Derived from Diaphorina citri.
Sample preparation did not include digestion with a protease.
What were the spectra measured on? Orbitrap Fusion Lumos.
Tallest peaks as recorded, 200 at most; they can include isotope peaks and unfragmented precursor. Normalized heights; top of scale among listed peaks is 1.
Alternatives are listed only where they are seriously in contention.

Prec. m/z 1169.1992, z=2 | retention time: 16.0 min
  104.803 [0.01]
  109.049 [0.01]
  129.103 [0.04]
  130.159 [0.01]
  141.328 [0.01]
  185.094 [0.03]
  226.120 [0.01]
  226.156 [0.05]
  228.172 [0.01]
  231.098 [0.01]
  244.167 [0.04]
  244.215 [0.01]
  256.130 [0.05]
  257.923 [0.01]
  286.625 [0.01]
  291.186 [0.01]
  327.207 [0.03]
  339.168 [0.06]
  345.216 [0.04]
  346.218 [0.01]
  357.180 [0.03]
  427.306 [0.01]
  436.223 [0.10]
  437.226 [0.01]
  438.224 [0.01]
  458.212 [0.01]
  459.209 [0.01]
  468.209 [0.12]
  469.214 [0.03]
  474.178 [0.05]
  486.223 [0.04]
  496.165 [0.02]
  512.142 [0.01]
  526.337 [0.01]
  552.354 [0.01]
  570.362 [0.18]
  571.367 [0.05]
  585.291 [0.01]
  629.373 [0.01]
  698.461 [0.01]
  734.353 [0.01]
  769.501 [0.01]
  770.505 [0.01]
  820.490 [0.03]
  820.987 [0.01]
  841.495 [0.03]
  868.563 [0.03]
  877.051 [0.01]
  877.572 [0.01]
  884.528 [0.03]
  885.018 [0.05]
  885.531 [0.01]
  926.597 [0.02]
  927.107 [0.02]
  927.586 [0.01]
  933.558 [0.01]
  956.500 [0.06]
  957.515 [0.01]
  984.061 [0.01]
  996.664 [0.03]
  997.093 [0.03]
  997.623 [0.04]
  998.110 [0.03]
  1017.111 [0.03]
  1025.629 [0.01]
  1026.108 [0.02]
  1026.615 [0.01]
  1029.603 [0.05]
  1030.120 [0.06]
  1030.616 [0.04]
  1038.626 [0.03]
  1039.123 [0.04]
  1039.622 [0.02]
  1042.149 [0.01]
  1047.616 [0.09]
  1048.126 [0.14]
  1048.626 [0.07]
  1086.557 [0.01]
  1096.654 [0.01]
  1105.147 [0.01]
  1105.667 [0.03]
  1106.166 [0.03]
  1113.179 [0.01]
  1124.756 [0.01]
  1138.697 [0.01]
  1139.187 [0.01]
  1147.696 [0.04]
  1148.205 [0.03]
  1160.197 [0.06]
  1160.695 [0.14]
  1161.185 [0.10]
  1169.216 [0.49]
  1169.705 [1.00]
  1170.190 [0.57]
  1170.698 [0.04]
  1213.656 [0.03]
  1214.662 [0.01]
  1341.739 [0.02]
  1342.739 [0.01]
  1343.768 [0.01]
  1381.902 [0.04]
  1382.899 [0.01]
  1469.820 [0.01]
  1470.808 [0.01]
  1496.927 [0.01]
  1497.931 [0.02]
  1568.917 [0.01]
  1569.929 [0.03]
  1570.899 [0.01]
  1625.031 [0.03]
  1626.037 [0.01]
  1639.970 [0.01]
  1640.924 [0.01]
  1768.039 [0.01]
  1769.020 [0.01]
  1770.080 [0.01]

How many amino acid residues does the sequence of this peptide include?
Its length is 21 residues.

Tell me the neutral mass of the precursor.
Taking the proton mass 1.00728 off the m/z and then multiplying by 2 gives 2336.384 Da.

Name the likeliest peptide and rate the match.
[Acetyl]-AAATEVKKDEKKKVAKPKTPK (prob. 99%)

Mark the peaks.
244.17 → y2
345.22 → y3
570.36 → y5
698.46 → y6
769.50 → y7
868.56 → y8
996.66 → y9
1124.76 → y10
1381.90 → y12
1496.93 → y13
1625.03 → y14
877.05 → y15^2
926.60 → y16^2
185.09 → b2
256.13 → b3
357.18 → b4
486.22 → b5
585.29 → b6
841.50 → b8
956.50 → b9
1213.66 → b11
1341.74 → b12
1469.82 → b13
1568.92 → b14
1639.97 → b15
820.49 → b15^2
1768.04 → b16
884.53 → b16^2
997.09 → b18^2
1047.62 → b19^2
129.10 → y1-18
226.16 → y2-18
327.21 → y3-18
552.35 → y5-18
339.17 → b4-18
468.21 → b5-18
1038.63 → b19-18^2
1160.20 → precursor-18^2
1160.70 → precursor-17^2
228.17 → internal-VK
231.10 → internal-TE
427.31 → internal-KKVA
346.22 → y3 M+1
469.21 → b5-18 M+1
571.37 → y5 M+1
770.51 → y7 M+1
820.99 → b15^2 M+1
1039.12 → b19-18^2 M+1
1039.62 → b19-18^2 M+2
1048.13 → b19^2 M+1
1048.63 → b19^2 M+2
1214.66 → b11 M+1
1342.74 → b12 M+1
1382.90 → y12 M+1
1626.04 → y14 M+1

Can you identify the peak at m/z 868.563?
At m/z 868.563 the ion is y8, which denotes the last 8 residues (VAKPKTPK), charge 1+.

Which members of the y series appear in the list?
y2, y3, y5, y6, y7, y8, y9, y10, y12, y13, y14, y15 and y16.

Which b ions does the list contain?
b2, b3, b4, b5, b6, b8, b9, b11, b12, b13, b14, b15, b16, b18 and b19.